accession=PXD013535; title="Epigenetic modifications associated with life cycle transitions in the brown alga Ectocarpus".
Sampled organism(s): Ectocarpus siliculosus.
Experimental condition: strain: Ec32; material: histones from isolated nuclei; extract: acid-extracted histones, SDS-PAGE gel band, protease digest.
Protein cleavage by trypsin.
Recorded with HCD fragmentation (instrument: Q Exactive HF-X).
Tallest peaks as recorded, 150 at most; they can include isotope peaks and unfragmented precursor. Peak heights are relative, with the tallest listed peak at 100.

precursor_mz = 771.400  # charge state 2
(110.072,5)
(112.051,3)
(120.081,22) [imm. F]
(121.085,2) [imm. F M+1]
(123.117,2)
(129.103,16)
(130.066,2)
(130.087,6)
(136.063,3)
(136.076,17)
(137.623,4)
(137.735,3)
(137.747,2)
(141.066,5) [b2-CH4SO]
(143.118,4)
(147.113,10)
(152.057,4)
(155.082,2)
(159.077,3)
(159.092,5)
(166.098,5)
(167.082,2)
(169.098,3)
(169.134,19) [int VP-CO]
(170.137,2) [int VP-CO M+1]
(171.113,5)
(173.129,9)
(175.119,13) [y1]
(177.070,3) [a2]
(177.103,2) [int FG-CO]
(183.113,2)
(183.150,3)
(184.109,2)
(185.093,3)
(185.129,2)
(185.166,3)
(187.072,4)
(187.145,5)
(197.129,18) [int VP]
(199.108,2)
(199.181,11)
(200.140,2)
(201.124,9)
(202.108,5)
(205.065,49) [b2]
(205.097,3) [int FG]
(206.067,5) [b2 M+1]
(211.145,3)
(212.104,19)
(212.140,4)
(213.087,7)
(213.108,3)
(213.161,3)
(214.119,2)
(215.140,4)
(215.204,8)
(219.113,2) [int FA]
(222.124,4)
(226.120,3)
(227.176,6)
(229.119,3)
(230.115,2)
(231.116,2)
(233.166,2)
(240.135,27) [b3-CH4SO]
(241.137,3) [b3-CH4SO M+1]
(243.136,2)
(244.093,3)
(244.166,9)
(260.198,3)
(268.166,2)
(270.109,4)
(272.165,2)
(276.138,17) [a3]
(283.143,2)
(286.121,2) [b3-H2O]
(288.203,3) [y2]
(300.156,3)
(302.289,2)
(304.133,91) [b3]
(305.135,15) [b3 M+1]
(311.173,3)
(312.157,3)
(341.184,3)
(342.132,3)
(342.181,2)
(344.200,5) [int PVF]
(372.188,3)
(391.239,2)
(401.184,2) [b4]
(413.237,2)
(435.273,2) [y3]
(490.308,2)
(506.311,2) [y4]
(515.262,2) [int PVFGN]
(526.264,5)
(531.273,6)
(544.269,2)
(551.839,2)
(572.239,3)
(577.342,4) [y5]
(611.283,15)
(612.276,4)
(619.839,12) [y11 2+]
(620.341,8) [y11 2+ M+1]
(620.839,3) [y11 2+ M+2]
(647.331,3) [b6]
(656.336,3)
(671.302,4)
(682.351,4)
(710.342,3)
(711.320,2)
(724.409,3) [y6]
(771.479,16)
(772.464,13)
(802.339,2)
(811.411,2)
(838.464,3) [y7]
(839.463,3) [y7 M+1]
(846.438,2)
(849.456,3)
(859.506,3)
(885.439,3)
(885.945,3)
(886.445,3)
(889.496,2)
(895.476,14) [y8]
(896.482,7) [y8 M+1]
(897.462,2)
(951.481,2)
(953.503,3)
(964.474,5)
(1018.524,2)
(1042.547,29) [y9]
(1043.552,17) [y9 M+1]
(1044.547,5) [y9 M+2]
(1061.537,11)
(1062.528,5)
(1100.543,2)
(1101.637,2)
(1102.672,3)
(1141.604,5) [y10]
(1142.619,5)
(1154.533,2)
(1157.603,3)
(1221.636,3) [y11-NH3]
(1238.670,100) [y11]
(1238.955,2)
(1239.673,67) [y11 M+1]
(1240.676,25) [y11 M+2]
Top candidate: M[+15.9949]GVPVFGNFAAFIR
Estimated confidence: secure, 99%
Chemical formula: C73H108N18O17S | Calculated monoisotopic mass: 1540.7861 Da | Share of listed intensity explained: 58% | Cleavages seen: 12 of 13 | Taxon: Ectocarpus siliculosus | Precursor neutral mass: 1540.785 Da
Probable second peptide in the scan: LGTGSQPPFGPDVPDEMVVMLK (3+), giving y1 147.11, b2 171.11, y2 260.20, y3 391.24, y4 490.31, b6 544.27, y7 849.46, y9 1061.54